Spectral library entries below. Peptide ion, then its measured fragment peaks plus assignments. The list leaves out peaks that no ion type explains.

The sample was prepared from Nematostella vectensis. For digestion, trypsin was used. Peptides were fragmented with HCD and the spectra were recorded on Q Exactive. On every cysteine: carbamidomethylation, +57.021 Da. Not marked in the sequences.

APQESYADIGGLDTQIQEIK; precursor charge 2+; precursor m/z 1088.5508
169.098  6 = b2
223.108  32 = SY-CO internal
226.119  30 = PQ internal
230.115  18 = TQ internal
242.151  23 = QI internal
251.103  35 = SY internal
258.111  16 = QE internal
260.198  18 = y2
297.159  8 = b3
355.162  48 = PQE internal
380.147  47 = ESY internal
389.241  7 = y3
426.198  34 = b4
442.197  9 = PQES internal
513.234  9 = b5
517.302  22 = y4
630.384  8 = y5
658.288  7 = b6-H2O
676.301  23 = b6
747.340  8 = b7
859.497  19 = y7
862.358  31 = b8
974.525  18 = y8
975.458  23 = b9
1053.025  6 = y19++
1053.526  9 = y19++ M+1
1070.577  8 = y9-NH3
1079.525  6 = precursor-H2O++
1144.632  26 = y10
1201.645  100 = y11
1314.748  39 = y12
1317.616  6 = b13
1429.768  40 = y13
1500.787  38 = y14
1663.868  22 = y15
1750.913  19 = y16
1879.939  7 = y17
Estimated confidence: 0.99

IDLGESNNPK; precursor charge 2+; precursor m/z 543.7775
84.045  12 = E-H2O immonium
84.082  21 = K-NH3 immonium
86.097  100 = L/I immonium
87.056  4 = N immonium
102.056  10 = E immonium
129.103  37 = y1-H2O
130.087  5 = y1-NH3
147.113  10 = y1
201.124  16 = a2
226.156  4 = y2-H2O
229.119  20 = b2
244.166  10 = y2
300.157  4 = LGE internal
559.285  9 = y5
688.330  5 = y6
745.349  23 = y7
858.434  11 = y8
973.461  10 = y9
Estimated confidence: 0.99